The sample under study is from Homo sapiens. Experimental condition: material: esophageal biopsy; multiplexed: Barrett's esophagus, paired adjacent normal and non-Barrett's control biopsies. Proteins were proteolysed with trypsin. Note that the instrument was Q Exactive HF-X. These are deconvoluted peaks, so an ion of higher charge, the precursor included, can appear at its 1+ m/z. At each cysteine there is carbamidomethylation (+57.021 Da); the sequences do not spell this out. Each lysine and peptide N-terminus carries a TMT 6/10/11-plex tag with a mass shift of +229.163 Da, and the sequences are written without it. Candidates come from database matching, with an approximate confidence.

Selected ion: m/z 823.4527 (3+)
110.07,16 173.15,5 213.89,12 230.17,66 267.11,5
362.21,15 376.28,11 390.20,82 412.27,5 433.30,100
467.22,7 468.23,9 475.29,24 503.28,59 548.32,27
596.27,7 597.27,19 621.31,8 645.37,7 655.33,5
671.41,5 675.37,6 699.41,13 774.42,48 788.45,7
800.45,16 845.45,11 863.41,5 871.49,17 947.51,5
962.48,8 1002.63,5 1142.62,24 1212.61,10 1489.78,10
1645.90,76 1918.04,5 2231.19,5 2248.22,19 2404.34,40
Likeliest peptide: FEDNAGVIVNNKGEM[Oxidation]K
Assignment confidence: 0.55
Neutral mass: 2467.336 Da
Matched peaks:
| m/z | ion |
|---|---|
| 1645.90 | y11-NH3 |
| 230.17 | whole tag |
| 871.49 | b12-H2O^2+ |
| 376.28 | y1 |
| 621.31 | b3 |
| 962.48 | b7 |
| 645.37 | y4-CH4SO |
| 863.41 | b6 |